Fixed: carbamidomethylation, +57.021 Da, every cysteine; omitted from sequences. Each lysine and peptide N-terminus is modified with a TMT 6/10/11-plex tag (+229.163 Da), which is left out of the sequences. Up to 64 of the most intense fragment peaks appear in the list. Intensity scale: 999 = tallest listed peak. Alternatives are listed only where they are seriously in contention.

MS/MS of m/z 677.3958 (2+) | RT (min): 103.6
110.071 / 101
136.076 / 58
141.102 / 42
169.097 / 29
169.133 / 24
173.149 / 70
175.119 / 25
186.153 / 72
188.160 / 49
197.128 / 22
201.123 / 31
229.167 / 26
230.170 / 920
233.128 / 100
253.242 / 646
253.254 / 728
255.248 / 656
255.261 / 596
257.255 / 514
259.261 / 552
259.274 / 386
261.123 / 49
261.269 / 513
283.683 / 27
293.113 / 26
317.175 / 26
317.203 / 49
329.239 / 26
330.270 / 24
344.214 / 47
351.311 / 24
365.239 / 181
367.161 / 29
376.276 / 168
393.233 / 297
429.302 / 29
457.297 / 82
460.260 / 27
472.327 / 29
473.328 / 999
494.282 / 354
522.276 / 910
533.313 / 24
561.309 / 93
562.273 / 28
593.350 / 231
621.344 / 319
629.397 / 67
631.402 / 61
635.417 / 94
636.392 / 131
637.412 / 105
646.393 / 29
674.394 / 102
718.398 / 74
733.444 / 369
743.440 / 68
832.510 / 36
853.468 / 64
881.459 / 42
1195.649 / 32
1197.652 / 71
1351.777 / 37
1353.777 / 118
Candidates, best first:
* YEVPYPK, probability 99%
Formula: C60[13C]8H102N10[15N]2O16 | Precursor mass error: +1.8 ppm | Protein: Glutathione S-transferase 3, mitochondrial (MGAL_10B059647, A0A8B6H2G0) | Position in protein: 39-45 | Organism: Mytilus galloprovincialis | Measured neutral mass: 1352.777 Da | Order taken from the database: none
Peak identities: 376.276 y1+, 473.328 y2+, 636.392 y3+, 733.444 y4+, 832.510 y5+, 393.233 b1+, 522.276 b2+, 621.344 b3+, 718.398 b4+, 881.459 b5+, 365.239 a1+, 494.282 a2+, 593.350 a3+, 853.468 a5+, 1353.777 p+, 136.076 immonium Y, 230.170 intact tag

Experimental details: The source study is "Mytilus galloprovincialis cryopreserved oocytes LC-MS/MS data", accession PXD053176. organism=Mytilus galloprovincialis. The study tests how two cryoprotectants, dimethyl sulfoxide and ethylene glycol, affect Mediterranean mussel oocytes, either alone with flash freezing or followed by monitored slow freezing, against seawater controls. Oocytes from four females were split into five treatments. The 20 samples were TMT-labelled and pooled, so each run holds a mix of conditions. Experimental condition: material: oocytes; multiplexed conditions: seawater control, DMSO 1.5 M, ethylene glycol 1.5 M, each cryoprotectant with flash freezing or monitored slow freezing; fraction: 4. The proteins underwent trypsin digestion. Spectrometer: LTQ Orbitrap Elite.